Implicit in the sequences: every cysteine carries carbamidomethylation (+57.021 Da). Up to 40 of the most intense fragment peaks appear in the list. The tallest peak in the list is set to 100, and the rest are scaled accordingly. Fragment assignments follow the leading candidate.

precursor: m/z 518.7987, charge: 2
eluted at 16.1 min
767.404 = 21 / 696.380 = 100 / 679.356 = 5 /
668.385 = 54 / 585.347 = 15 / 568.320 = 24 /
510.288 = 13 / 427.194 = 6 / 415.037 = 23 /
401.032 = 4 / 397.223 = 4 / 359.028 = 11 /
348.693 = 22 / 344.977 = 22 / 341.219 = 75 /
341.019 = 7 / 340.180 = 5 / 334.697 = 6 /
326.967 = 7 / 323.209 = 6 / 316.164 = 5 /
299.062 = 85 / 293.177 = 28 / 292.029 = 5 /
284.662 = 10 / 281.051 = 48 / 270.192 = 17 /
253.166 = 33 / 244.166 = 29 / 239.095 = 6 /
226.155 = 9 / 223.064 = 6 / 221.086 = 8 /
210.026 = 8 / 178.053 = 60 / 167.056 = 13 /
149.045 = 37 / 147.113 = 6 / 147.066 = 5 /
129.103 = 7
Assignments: 129.103 = y1-H2O, 147.113 = y1, 226.155 = y2-H2O, 244.166 = y2, 253.166 = b2-NH3, 270.192 = b2, 284.662 = b5^2, 323.209 = y3-H2O, 340.180 = b6-NH3^2, 341.219 = y3, 348.693 = b6^2, 397.223 = b7^2, 427.194 = PSNQ internal, 510.288 = precursor-NH3^2, 568.320 = b5, 668.385 = a6, 679.356 = b6-NH3, 696.380 = b6, 767.404 = y7
Best candidate: IRPSNQPPK, confident
Mods: none | Chemical formula: C45H77N15O13 | Calculated mass: 1035.5825 Da | Precursor mass error: +0.3 ppm | Explained intensity: 52% | Backbone bonds with an ion: 5 of 8 | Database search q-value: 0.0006 | Residues whose order the peaks leave open: I1-R2, P3-N5

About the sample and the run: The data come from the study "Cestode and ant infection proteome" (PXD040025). This one is from Temnothorax nylanderi. The study asks how the cestode Anomotaenia brevis changes its ant intermediate host Temnothorax nylanderi, which lives longer and changes behaviour and colour when infected. Haemolymph proteomes of infected ants and uninfected ants were compared to find parasite-secreted proteins and shifts in host proteins. Enzyme: trypsin. Mass spectrometer: Q Exactive HF. Fragmentation method: HCD.